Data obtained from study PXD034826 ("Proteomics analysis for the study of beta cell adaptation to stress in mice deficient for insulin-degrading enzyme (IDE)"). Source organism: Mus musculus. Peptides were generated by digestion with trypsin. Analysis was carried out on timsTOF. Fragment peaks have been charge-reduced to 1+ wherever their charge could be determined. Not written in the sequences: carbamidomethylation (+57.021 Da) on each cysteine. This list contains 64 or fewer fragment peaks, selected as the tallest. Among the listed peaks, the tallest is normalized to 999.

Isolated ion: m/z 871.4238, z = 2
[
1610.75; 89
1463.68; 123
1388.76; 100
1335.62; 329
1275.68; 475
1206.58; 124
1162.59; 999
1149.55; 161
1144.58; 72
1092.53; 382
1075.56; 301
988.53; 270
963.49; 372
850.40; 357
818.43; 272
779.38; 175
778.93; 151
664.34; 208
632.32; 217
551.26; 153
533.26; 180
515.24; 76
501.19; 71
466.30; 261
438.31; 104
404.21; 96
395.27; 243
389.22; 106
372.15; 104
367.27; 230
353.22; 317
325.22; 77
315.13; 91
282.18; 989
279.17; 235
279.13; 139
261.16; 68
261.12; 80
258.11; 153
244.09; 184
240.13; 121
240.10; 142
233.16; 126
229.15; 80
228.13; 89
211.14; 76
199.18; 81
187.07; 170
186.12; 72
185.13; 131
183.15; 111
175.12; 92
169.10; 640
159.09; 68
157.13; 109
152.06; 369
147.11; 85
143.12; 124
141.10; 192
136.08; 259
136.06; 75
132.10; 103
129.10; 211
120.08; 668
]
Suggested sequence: LGEHNIDALEGGEQFI (99%)
Modifications: none
Molecular formula: C76H116N20O27
Theoretical neutral mass: 1740.8319 Da
Precursor mass error: +0.7 ppm
Share of listed intensity explained: 30%
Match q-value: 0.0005
Protein match: trypsin (Prss3b, Q9CPN9)
Position in protein: 74-89
Organism: Mus musculus
Neutral mass: 1740.833 Da
Peptide ends: one end was not made by the enzyme
Fragment assignments: [(120.08, "immonium F"), (1092.53, "b10"), (963.49, "b9"), (850.40, "b8"), (1335.62, "b13"), (279.17, "y2"), (664.34, "b6"), (244.09, "internal EGG"), (1149.55, "b11"), (551.26, "b5"), (1206.58, "b12"), (143.12, "a2"), (1463.68, "b14"), (389.22, "y3-18"), (372.15, "internal GGEQ"), (132.10, "y1"), (315.13, "internal GEQ"), (1610.75, "b15"), (261.16, "y2-18")]